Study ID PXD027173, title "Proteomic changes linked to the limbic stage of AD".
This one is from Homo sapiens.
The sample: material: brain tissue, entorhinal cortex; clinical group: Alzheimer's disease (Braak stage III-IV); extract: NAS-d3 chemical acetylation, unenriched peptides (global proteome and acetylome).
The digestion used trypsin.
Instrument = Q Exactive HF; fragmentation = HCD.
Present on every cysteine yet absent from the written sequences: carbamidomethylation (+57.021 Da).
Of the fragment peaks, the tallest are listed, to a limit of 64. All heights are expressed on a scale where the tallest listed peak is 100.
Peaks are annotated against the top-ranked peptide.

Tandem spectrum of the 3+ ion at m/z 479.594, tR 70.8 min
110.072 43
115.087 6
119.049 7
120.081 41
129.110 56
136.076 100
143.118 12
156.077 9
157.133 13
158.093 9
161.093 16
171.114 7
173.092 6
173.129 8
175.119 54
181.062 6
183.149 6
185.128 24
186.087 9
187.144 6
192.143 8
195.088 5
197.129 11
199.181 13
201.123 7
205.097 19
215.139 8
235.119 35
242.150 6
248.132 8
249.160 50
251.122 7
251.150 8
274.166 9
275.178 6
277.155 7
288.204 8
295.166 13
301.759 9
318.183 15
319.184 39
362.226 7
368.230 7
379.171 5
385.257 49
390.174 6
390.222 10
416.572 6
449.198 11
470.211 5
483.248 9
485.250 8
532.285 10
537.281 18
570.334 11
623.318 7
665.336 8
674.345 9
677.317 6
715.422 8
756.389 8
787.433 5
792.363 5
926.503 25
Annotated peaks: 110.072 immonium H | 136.076 immonium Y | 143.118 GL-CO internal | 158.093 y1-NH3 | 171.114 GL internal | 175.119 y1 | 186.087 GQ internal | 195.088 HG internal | 235.119 PH internal | 249.160 a2 | 277.155 b2 | 288.204 y2 | 368.230 y3-NH3 | 385.257 y3 | 532.285 y10^2 | 570.334 y5 | 623.318 b12-NH3^2 | 926.503 y9
Possible peptides:
- YLPHGLGEGQPLR (confidence 99%)
Monoisotopic mass: 1435.7572 Da | Bond coverage: 7 of 12 | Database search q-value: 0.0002 | Protein match: Metallo-beta-lactamase domain-containing protein 1 (MBLAC1, A4D2B0) | Species: Homo sapiens